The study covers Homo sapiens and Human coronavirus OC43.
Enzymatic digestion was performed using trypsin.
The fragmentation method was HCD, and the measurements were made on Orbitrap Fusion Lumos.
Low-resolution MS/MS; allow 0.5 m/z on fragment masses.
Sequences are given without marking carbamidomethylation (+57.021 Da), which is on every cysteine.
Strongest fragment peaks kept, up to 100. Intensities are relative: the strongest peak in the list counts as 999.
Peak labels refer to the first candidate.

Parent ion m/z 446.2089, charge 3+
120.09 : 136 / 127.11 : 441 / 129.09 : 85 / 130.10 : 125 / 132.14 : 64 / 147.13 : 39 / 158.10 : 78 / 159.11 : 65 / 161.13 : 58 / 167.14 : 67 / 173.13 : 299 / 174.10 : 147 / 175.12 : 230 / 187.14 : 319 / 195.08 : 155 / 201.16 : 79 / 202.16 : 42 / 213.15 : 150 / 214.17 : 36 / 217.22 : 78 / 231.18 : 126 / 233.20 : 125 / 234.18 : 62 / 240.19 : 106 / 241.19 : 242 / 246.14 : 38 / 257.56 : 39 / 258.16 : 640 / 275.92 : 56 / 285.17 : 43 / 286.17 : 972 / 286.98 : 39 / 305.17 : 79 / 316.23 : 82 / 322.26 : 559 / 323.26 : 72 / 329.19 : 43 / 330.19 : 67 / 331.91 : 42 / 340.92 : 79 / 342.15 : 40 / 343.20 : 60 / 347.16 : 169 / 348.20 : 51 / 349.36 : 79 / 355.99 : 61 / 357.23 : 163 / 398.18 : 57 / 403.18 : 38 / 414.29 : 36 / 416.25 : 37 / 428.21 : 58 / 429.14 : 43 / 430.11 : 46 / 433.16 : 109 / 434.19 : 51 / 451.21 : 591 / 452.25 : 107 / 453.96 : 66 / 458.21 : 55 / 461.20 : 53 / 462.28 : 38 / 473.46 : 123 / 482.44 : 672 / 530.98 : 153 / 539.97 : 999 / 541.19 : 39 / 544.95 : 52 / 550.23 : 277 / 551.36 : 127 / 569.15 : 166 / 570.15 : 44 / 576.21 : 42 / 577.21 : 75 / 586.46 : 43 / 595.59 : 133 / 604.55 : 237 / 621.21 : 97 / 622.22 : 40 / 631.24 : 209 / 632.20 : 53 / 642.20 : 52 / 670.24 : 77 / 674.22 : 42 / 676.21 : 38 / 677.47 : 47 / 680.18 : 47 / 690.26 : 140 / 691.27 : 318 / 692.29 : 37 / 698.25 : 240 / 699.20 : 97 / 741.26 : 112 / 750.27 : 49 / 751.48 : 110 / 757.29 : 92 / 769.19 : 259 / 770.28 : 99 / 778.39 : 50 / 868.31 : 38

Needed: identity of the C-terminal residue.
It is arginine (R).

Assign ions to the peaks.
y1 +R 175.12, y2 +F 322.26, y3 +E 451.21, y4 +V 550.23, y5 +A 621.21, y6 +E 750.27, y8^2 +GR 482.44, y9^2 +D 539.97, y10^2 +E 604.55, y3-H2O 433.16, b6-H2O 698.25, a2 231.18, immonium F 120.09, y3 isotope 452.25, y4 isotope 551.36, y5 isotope 622.22, b6-H2O isotope 699.20

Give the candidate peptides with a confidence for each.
{"EEDGREAVEFR": "99%"}

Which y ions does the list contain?
y1, y2, y3, y4, y5, y6, y8, y9 and y10.